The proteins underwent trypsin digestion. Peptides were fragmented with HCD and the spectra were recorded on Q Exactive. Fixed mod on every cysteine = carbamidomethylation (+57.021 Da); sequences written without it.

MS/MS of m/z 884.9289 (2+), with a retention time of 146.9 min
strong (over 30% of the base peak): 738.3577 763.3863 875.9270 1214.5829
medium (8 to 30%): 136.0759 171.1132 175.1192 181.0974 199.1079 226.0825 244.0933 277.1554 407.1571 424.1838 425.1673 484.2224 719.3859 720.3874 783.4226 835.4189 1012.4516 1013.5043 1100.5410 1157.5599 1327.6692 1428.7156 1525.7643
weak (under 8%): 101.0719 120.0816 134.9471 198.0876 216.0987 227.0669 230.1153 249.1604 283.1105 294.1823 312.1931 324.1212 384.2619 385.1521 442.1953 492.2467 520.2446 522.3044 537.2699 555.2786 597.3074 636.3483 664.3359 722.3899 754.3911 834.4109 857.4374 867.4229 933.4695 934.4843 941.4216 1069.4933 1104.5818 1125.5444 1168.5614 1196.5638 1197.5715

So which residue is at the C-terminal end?
The residue is arginine (R).

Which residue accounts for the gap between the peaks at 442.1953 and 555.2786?
The residue mass of leucine or isoleucine (L/I) is 113.0841, which matches the gap of 113.0833.

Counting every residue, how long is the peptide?
Peptide length = 16 residues.

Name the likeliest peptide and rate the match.
QDPTLGGSETFNSFLR 0.99

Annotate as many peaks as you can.
175.1192: y1, 522.3044: y4, 636.3483: y5, 783.4226: y6, 1013.5043: y8, 1100.5410: y9, 1157.5599: y10, 1214.5829: y11, 1327.6692: y12, 664.3359: y12²⁺, 1428.7156: y13, 1525.7643: y14, 763.3863: y14²⁺, 244.0933: b2, 442.1953: b4, 555.2786: b5, 1196.5638: y11-H2O, 226.0825: b2-H2O, 227.0669: b2-NH3, 324.1212: b3-NH3, 424.1838: b4-H2O, 425.1673: b4-NH3, 537.2699: b5-H2O, 101.0719: a1, 216.0987: a2, 875.9270: parent-H2O²⁺, 171.1132: internal LG, 181.0974: internal PT-H2O, 199.1079: internal PT, 294.1823: internal PTL-H2O, 312.1931: internal PTL, 120.0816: F immonium, 1197.5715: y11-H2O+i

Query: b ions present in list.
b2, b4 and b5.